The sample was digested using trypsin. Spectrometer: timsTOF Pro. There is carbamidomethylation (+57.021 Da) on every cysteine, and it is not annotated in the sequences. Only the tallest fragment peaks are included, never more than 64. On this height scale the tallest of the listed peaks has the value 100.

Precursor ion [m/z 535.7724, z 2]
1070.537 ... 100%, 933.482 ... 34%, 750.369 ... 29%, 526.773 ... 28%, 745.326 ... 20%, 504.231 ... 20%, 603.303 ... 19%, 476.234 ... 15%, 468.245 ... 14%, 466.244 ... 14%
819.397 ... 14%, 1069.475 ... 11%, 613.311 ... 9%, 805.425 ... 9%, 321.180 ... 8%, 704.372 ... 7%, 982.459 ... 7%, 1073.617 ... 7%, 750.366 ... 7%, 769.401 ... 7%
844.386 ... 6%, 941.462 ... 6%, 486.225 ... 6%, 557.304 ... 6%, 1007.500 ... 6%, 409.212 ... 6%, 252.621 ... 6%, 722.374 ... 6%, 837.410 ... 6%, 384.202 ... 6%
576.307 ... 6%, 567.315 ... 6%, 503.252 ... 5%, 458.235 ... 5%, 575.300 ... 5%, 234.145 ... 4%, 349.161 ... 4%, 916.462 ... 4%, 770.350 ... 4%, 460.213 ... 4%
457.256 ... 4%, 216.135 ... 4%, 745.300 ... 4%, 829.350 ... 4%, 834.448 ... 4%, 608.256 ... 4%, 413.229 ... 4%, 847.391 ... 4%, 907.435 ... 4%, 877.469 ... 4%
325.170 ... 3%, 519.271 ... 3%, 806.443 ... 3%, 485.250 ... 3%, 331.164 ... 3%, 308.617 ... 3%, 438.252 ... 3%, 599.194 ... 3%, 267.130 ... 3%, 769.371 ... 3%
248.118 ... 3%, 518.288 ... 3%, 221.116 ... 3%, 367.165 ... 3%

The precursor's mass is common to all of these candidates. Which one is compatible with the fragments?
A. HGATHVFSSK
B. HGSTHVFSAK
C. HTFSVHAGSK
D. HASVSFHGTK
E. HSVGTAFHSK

HGATHVFSSK, listed as A.

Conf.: 99%
Fragment assignments: {"y(2)": 234.145, "y(3)": 321.180, "y(4)": 468.245, "y(5)": 567.315, "y(6)": 704.372, "y(7)": 805.425, "y(9)": 933.482, "b(5)": 504.231, "b(5)++": 252.621, "b(6)": 603.303, "b(7)": 750.369, "b(8)": 837.410, "y(2)-H2O": 216.135, "y(9)-NH3": 916.462, "y(9)-H2O++": 458.235, "b(3)-H2O": 248.118, "b(4)-H2O": 349.161, "b(5)-H2O": 486.225, "b(8)-H2O": 819.397, "a(5)": 476.234, "a(7)": 722.374, "precursor-H2O++": 526.773, "precursor": 1070.537, "int. HVF": 384.202, "int. THVF": 485.250}